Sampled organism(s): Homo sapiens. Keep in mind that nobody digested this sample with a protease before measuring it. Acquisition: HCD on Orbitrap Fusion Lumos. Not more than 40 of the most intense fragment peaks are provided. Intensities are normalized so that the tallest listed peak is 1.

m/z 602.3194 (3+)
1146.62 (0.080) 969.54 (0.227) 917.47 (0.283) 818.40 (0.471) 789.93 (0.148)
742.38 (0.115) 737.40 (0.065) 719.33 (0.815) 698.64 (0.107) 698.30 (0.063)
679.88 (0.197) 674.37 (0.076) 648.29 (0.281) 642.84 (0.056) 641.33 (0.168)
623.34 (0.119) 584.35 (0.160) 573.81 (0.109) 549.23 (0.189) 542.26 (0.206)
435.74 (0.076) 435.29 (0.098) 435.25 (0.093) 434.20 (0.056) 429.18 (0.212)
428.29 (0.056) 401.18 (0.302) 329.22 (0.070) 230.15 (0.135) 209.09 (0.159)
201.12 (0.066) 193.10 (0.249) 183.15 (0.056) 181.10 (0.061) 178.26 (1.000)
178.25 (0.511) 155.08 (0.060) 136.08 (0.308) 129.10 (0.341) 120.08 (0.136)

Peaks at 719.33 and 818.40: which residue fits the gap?
Gap 99.07: valine (V), residue mass 99.07.

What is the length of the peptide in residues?
Length: 17 residues.

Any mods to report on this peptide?
No, there is none to report.

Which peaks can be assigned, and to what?
434.20 (y4), 549.23 (y5), 648.29 (y6), 719.33 (y7), 818.40 (y8), 917.47 (y9), 1146.62 (y11), 573.81 (y11++), 623.34 (y12++), 679.88 (y13++), 789.93 (y15++), 209.09 (b2-H2O), 429.18 (b4-H2O), 542.26 (b5-H2O), 641.33 (b6-H2O), 742.38 (b7-H2O), 435.74 (b8-H2O++), 969.54 (b9-H2O), 155.08 (internal PG), 201.12 (internal VT), 230.15 (internal TK), 329.22 (internal VTK), 428.29 (internal VTKV), 136.08 (imm(Y))

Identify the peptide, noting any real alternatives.
EPGYLVTKVVAVDRDSG
How sure: very strong